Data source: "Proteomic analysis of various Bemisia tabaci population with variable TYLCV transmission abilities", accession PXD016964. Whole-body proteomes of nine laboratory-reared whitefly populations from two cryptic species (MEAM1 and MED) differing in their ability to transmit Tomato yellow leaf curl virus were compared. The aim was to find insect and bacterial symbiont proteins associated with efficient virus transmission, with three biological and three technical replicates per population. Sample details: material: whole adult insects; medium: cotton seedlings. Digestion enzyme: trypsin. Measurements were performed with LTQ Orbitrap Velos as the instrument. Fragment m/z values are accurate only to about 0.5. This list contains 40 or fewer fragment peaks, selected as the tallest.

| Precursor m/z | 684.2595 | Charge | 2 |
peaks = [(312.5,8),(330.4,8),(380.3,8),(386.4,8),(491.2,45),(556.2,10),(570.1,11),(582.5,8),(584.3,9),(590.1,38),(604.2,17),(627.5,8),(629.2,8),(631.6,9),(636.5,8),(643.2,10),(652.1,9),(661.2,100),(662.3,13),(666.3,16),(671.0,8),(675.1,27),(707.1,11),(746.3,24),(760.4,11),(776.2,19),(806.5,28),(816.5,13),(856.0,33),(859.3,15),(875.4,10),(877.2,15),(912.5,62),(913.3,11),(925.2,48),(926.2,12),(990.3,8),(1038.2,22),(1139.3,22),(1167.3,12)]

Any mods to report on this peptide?
Yes, it has methylthio (MMTS) blocking on C5, oxidation on M7 and methylthio (MMTS) blocking on C9.

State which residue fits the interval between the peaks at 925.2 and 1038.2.
Peak-to-peak difference 113.0; matches leucine or isoleucine (L/I), residue mass 113.1.

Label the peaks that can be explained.
| m/z | ion |
|---|---|
| 925.2 | y7 |
| 675.1 | prec-H2O++ |
| 1038.2 | y8 |
| 776.2 | y6 |
| 1167.3 | y9 |
| 926.2 | y7 isotope |
| 584.3 | y9++ |
| 629.2 | y5 |

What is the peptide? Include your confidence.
{"LSELC[+45.9877]FM[+15.9949]DC[+45.9877]AK": "very high"}

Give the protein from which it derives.
Mitochondrial import inner membrane translocase subunit (BEMITA_LOCUS6196, A0A9P0A8S4), residues 25 to 35.

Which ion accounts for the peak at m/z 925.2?
The peak at m/z 925.2 is y7: the last 7 residues (CFMDCAK), charge 1+.